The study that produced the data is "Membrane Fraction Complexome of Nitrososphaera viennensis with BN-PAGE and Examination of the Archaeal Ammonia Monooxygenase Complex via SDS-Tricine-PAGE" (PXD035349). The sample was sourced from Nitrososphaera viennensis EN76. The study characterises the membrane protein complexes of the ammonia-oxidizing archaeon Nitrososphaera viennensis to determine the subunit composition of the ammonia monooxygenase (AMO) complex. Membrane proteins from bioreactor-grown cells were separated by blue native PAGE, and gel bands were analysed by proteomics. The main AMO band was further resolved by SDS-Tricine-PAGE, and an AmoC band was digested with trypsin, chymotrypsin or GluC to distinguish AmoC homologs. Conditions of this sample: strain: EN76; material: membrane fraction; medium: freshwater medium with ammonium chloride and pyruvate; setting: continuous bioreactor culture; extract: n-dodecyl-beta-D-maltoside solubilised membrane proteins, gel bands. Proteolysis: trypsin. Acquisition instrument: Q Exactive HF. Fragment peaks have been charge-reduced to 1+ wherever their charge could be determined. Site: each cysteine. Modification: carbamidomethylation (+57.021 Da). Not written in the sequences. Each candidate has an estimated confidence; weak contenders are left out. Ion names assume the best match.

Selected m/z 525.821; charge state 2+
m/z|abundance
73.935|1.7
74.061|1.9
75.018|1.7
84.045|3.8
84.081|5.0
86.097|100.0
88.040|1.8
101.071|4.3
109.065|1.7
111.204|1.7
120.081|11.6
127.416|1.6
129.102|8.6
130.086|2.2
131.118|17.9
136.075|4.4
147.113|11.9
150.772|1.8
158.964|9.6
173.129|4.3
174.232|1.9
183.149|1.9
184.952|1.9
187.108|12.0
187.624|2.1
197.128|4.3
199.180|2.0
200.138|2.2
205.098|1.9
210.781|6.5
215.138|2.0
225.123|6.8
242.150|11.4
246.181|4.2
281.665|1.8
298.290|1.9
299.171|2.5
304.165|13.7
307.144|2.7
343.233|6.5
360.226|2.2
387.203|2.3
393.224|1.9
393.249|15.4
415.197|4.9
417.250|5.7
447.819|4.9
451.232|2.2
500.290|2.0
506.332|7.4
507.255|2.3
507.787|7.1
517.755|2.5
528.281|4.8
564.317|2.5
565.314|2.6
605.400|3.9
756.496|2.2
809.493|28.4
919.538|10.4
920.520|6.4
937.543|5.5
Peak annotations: {"y1": 147.113, "y2": 246.181, "y3": 393.249, "y4": 506.332, "y5": 605.400, "y7": 809.493, "y8": 937.543, "b2": 242.150, "b3": 299.171, "y1-H2O": 129.102, "y1-NH3": 130.086, "y8-NH3": 920.520, "b2-NH3": 225.123, "b5-NH3": 528.281, "internal GF": 205.098, "internal GFV": 304.165, "internal FVI": 360.226, "internal GFVI": 417.250, "immonium Q-NH3": 84.045, "immonium K-NH3": 84.081, "immonium L/I": 86.097, "immonium Q": 101.071, "immonium F": 120.081}
Putative IDs:
  IQGFVIFVK, 99%
PTMs: none; Chemical formula: C53H83N11O11; Intensity explained: 64%; Bonds covered: 8 of 8